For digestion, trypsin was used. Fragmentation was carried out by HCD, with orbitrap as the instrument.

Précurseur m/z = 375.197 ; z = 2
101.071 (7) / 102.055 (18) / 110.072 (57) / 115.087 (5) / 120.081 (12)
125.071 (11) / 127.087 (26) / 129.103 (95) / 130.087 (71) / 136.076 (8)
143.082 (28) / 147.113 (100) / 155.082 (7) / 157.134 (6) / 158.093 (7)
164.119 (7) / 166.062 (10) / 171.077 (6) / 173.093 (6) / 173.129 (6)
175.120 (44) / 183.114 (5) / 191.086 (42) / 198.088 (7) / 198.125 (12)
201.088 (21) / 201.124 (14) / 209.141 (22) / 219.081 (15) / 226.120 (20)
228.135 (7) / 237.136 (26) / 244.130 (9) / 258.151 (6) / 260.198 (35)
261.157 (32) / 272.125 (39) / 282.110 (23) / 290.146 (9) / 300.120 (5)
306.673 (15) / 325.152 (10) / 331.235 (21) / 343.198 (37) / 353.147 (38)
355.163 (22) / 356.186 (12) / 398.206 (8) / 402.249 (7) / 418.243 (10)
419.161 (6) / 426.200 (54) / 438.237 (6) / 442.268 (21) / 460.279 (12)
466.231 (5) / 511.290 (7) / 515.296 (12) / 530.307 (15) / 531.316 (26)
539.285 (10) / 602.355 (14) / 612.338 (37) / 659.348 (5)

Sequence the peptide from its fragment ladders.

Precursor (2+) at m/z 375.197: neutral mass 748.379 Da.

y ions: C-terminus first, starting mass water plus a proton (19.018):
y1 147.113: +128.095 = K
y2 260.198: +113.085 = L/I
y3 331.235: +71.037 = A
y4 460.279: +129.044 = E
y5 531.316: +71.037 = A
y6 602.355: +71.039 = A
From the last y ion to the intact peptide (MH+): 147.03 = M(+15.99)

b series (read from the N-terminus; start 1.007, a proton):
b2 219.081: +218.074 = a gap that could be A + M(+15.99), or M + S
b4 419.161: +200.080 = a gap that could be A + E, or C + P
What remains between the final b ion and the whole peptide (MH+, less water)? 312.22 = possibly R + R

matched_peptide = M[Oxidation]AAEALK; calculated_mass = 748.379 Da. Caveat: nothing in these steps tells L from I.

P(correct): 0.99
What each peak is: [(147.113, "y1"), (260.198, "y2"), (331.235, "y3"), (460.279, "y4"), (531.316, "y5"), (602.355, "y6"), (219.081, "b2"), (419.161, "b4"), (129.103, "y1-H2O"), (130.087, "y1-NH3"), (442.268, "y4-H2O"), (155.082, "b2-CH4SO"), (226.120, "b3-CH4SO"), (355.163, "b4-CH4SO"), (426.200, "b5-CH4SO"), (539.285, "b6-CH4SO"), (191.086, "a2"), (343.198, "precursor-CH4SO++"), (272.125, "internal AAE"), (102.055, "imm(E)")]